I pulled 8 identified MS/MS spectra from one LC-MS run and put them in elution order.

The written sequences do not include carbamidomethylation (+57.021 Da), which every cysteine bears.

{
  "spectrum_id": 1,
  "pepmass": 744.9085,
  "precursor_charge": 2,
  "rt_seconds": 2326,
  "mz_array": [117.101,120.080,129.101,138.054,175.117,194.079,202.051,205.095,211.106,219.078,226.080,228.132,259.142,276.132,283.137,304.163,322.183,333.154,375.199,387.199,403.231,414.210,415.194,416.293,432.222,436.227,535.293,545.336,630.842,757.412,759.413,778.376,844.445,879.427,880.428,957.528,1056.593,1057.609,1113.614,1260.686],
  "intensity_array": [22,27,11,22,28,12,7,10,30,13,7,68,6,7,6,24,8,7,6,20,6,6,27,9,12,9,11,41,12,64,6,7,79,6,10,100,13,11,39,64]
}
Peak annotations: Imm-F 120.080 | y1 175.117 | internal FG 205.095 | b2-NH3 211.106 | b2 228.132 | internal QF 276.132 | internal FGV 304.163 | internal QFG 333.154 | b3 375.199 | b4-H2O 414.210 | b4-NH3 415.194 | y3 416.293 | b4 432.222 | y4 545.336 | y11++ 630.842 | y6 757.412 | y7 844.445 | y8 957.528 | y9 1056.593 | y10 1113.614 | y11 1260.686
Proposed sequence: VQFGVLSPDELKR selected as M+1 (90%)
Measured neutral mass: 1487.802 Da (M+1 peak)

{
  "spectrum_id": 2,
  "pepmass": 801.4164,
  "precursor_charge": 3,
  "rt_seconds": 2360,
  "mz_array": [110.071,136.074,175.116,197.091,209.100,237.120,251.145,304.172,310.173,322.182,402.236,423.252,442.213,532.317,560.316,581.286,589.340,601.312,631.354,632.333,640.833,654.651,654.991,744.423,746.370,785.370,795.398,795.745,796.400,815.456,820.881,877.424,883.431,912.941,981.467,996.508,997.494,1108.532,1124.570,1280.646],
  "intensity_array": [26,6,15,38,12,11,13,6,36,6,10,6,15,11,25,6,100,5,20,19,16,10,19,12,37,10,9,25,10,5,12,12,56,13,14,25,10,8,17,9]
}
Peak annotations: Imm-H 110.071 | y1 175.116 | b2-H2O 197.091 | internal HA 209.100 | internal LH 251.145 | b3-H2O 310.173 | internal LHA 322.182 | y3 402.236 | b4-H2O 423.252 | y7++ 442.213 | b5-H2O 560.316 | b12-H2O++ 581.286 | b6-H2O 631.354 | y5 632.333 | y11++ 640.833 | b7-H2O 744.423 | y6 746.370 | y14++ 785.370 | precursor-H2O+++ 795.398 | precursor-NH3+++ 795.745 | b8-H2O 815.456 | y15++ 820.881 | y16++ 877.424 | y7 883.431 | y17++ 912.941 | y18++ 981.467 | y8 996.508 | y9 1124.570 | y11 1280.646
Proposed sequence: [Acetyl]-TALLHALASSDGVQIHNTENIR (90%)
Error: -3.2 ppm
Measured neutral mass: 2401.227 Da

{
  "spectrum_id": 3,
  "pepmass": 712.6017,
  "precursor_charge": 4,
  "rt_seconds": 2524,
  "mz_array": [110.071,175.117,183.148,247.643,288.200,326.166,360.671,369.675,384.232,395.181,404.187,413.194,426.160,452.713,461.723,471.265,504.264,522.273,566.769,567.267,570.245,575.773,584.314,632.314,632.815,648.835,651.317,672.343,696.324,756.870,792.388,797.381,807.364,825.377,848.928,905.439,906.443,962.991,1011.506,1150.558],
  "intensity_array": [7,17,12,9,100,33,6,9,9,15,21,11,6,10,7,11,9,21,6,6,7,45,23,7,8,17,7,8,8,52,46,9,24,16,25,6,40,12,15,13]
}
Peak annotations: Imm-H 110.071 | y1 175.117 | b5++ 326.166 | b6-H2O++ 360.671 | b6++ 369.675 | b7-H2O++ 404.187 | b7++ 413.194 | b8-H2O++ 452.713 | b8++ 461.723 | b4-H2O 504.264 | b4 522.273 | b10-H2O++ 566.769 | b10-NH3++ 567.267 | b10++ 575.773 | b11++ 632.314 | b11++ isotope 632.815 | b5 651.317 | a7 797.381 | b7-H2O 807.364 | b7 825.377 | b10 1150.558
Proposed sequence: DRIHESSPLDLASEEPERLPCLQR (90%)
Error: -7.2 ppm
Measured neutral mass: 2846.378 Da

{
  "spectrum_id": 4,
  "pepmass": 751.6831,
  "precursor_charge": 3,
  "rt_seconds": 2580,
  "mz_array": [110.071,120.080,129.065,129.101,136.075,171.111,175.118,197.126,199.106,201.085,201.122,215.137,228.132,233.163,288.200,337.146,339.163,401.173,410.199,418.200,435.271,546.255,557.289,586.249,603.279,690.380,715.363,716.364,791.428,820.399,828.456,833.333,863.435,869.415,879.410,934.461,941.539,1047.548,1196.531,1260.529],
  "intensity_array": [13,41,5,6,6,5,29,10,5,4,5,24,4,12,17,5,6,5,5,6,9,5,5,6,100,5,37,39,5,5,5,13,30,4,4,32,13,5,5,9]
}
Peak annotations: Imm-F 120.080 | internal LG 171.111 | y1 175.118 | internal PT 199.106 | b2 201.085 | internal SI 201.122 | y3-NH3 401.173 | y3 418.200 | y4 546.255 | internal PTSSIA 557.289 | y5-NH3 586.249 | y5 603.279 | y6 716.364 | b7 833.333 | y7 863.435 | y8 934.461 | y9 1047.548
Proposed sequence: AEQENNFPTSSIAFLGQNER selected as M+1 (90%)
Measured neutral mass: 2252.027 Da (M+1 peak)

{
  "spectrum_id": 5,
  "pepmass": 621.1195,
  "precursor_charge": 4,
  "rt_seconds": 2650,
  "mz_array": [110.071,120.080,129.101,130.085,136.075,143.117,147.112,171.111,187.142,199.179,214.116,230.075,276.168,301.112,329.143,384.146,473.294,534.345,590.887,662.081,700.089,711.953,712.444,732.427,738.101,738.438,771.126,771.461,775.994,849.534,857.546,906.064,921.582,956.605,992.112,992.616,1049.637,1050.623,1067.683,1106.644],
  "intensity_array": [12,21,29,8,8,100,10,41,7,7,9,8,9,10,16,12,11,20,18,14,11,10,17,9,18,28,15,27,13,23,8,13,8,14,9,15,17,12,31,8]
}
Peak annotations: Imm-F 120.080 | y1-H2O 129.101 | y1-NH3 130.085 | a2 143.117 | y1 147.112 | b2 171.111 | internal VN 214.116 | internal ND 230.075 | internal FK 276.168 | internal NDA 301.112 | internal VND 329.143 | y10++ 534.345 | y11++ 590.887 | y19+++ 700.089 | y13++ 711.953 | y20+++ 738.101 | y20+++ isotope 738.438 | y21+++ 771.126 | y21+++ isotope 771.461 | y14++ 775.994 | y15++ 849.534 | y8 857.546 | y16++ 906.064 | y17++ 956.605 | y18++ 992.112 | y18++ isotope 992.616 | y19++ 1049.637 | y10 1067.683 | y20++ 1106.644
Proposed sequence: AVVNDATIFKLELPLKQKGVGLK (99%)
Error: -9.7 ppm
Measured neutral mass: 2480.449 Da

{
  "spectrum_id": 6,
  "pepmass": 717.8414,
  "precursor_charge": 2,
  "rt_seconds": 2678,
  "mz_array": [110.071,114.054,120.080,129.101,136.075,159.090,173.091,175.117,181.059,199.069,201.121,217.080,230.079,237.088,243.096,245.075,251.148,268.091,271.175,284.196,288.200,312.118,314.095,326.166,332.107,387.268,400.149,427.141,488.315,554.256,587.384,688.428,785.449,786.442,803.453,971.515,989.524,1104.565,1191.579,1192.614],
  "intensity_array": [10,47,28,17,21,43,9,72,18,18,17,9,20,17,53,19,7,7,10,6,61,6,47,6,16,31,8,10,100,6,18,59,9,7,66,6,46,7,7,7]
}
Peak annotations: Imm-W 159.090 | y1 175.117 | internal ES-H2O 199.069 | internal TV 201.121 | internal ES 217.080 | y2-NH3 271.175 | y2 288.200 | internal ESD-H2O 314.095 | internal ESD 332.107 | y3 387.268 | y4 488.315 | y5 587.384 | y6 688.428 | y7-H2O 785.449 | y7 803.453 | y8-H2O 971.515 | y8 989.524 | y9 1104.565 | y10 1191.579
Proposed sequence: [Carbamyl]-AESDWDTVTVLR (99%)
Error: -7.3 ppm
Measured neutral mass: 1433.668 Da

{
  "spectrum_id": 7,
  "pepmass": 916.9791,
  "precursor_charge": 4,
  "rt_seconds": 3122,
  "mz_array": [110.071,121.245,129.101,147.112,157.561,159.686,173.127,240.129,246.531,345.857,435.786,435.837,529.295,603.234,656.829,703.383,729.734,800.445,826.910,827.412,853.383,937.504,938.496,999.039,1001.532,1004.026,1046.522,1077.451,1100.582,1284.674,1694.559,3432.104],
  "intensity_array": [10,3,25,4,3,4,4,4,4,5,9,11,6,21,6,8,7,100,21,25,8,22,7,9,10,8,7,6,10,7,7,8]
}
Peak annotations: Imm-H 110.071 | y1-H2O 129.101 | y1 147.112 | b5 529.295 | internal PENFD 603.234 | y8 800.445 | y15++ 826.910 | y15++ isotope 827.412 | y9 937.504 | b9 1001.532 | y18++ 1004.026
Proposed sequence: KAETVLDLMVTNSQKLQLPENFDIHPVGSLAEK (90%)
Error: -8.4 ppm
Measured neutral mass: 3663.887 Da

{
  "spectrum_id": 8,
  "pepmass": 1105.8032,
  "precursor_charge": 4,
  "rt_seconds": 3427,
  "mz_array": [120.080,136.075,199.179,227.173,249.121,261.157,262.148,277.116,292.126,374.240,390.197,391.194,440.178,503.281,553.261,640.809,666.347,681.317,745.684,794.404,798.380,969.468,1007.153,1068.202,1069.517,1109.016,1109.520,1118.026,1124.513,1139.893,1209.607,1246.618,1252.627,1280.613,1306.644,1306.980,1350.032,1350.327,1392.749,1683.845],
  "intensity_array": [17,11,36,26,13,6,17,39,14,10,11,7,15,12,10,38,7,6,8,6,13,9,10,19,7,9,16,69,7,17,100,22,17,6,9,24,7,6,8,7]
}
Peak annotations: Imm-F 120.080 | Imm-Y 136.075 | a2 199.179 | b2 227.173 | internal FE-CO 249.121 | internal IF 261.157 | y2 262.148 | internal FE 277.116 | internal YQ 292.126 | b3 374.240 | internal IFE 390.197 | y3 391.194 | internal FEY 440.178 | b4 503.281 | internal IFEY 553.261 | y11++ 640.809 | b5 666.347 | y19+++ 745.684 | b6 794.404 | y14++ 798.380 | y29+++ 1068.202 | y19-H2O++ 1109.016 | y19-NH3++ 1109.520 | y19++ 1118.026 | y10 1124.513 | y33+++ 1209.607 | y11 1280.613 | y35+++ 1306.644 | y35+++ isotope 1306.980
Proposed sequence: IIFEYQPLVDAILGSLGIQDPERQESLDRPSYVASEESR (90%)
Error: -9.0 ppm
Measured neutral mass: 4419.184 Da

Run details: The sample analysed here came from Homo sapiens. Enzyme used for proteolysis: trypsin. The method of fragmentation was HCD.